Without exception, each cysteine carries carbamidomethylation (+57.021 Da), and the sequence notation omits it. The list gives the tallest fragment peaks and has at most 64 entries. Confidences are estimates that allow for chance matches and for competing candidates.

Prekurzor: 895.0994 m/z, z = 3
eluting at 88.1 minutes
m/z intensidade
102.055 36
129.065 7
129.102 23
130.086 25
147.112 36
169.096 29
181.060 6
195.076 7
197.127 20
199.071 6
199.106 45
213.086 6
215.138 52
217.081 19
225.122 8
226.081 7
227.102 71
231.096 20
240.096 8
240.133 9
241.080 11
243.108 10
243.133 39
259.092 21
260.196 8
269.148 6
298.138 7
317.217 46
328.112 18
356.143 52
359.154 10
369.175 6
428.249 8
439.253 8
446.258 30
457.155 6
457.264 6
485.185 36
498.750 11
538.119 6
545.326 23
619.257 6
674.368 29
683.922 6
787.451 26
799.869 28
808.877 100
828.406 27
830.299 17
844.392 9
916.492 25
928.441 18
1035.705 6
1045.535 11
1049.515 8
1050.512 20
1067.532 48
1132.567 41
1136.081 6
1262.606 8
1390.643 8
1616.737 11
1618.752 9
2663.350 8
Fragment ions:
* 102.055 = a1
* 129.102 = y1-H2O
* 130.086 = y1-NH3
* 147.112 = y1
* 169.096 = internal-PA
* 199.071 = internal-ES-H2O
* 199.106 = internal-PE-CO
* 213.086 = internal-TE-H2O
* 215.138 = a2
* 217.081 = internal-ES
* 225.122 = b2-H2O
* 227.102 = internal-PE
* 231.096 = internal-TE
* 240.133 = internal-PAA
* 241.080 = internal-EE-H2O
* 243.108 = internal-QN
* 243.133 = b2
* 259.092 = internal-EE
* 260.196 = y2
* 298.138 = internal-APE
* 317.217 = y3
* 356.143 = internal-PEE
* 359.154 = internal-TEQ
* 369.175 = internal-AAPE
* 428.249 = y4-H2O
* 439.253 = b4-H2O
* 446.258 = y4
* 457.264 = b4
* 485.185 = internal-PEEE
* 545.326 = y5
* 674.368 = y6
* 787.451 = y7
* 799.869 = y14-H2O 2+
* 808.877 = y14 2+
* 828.406 = b7
* 844.392 = y15 2+
* 916.492 = y8
* 928.441 = y17 2+
* 1045.535 = y9
* 1049.515 = b10-H2O
* 1050.512 = b10-NH3
* 1067.532 = b10
* 1132.567 = y10
* 1390.643 = y12
* 1616.737 = y14
Rank 1: ELLTEQNPAAPEEESEELEVEGLK (99%)
Modified residues: none
Intensity explained: 87%
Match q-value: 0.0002
Protein: Bm5950, isoform a (Bm5950, A0A0J9XPZ5)
Taxon: Brugia malayi
Neutral mass: 2682.276 Da
Residues whose order the peaks leave open: E1-L2, L3-T4, E5-N7, P8-A9, P11-E12

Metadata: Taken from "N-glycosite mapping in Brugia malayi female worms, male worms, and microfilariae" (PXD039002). This one is from Brugia malayi. Sample details: material: whole worms; time: adult female; treatment: PNGase F deglycosylation in 18O water; extract: total tryptic peptides (no enrichment). The enzyme used for digestion was trypsin. MS instrument: Q Exactive | fragmentation: HCD.